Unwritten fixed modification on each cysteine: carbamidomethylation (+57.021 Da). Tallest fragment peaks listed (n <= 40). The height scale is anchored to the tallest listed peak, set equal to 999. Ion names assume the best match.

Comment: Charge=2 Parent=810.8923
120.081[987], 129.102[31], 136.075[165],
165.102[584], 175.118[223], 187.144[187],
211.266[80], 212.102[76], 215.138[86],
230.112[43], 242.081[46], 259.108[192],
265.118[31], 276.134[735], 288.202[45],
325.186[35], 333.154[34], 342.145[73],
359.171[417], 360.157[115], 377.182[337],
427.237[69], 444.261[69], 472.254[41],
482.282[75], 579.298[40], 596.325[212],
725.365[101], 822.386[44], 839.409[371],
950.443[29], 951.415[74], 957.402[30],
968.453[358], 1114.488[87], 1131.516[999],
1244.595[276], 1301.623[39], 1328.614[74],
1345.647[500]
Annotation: 175.118: y1; 288.202: y2; 482.282: y4; 596.325: y5; 725.365: y6; 839.409: y7; 968.453: y8; 1131.516: y9; 1244.595: y10; 1345.647: y11; 276.134: b2; 377.182: b3; 579.298: y5-NH3; 822.386: y7-NH3; 950.443: y8-H2O; 1114.488: y9-NH3; 1328.614: y11-NH3; 259.108: b2-NH3; 359.171: b3-H2O; 360.157: b3-NH3; 472.254: b4-H2O; 187.144: int. TL-CO; 212.102: int. QT-H2O; 215.138: int. TL; 230.112: int. QT; 120.081: imm F; 136.075: imm Y
Plausible peptides: {"FQTLYENENGHIR": 0.99}
PTMs: none; Monoisotopic mass: 1619.7692 Da; Error: +0.5 ppm; Intensity explained: 85%; Precursor neutral mass: 1619.770 Da

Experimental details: Sample details: organism: human gut metagenome; material: feces. Digestion protease: trypsin. The measurements were made on Q Exactive HF.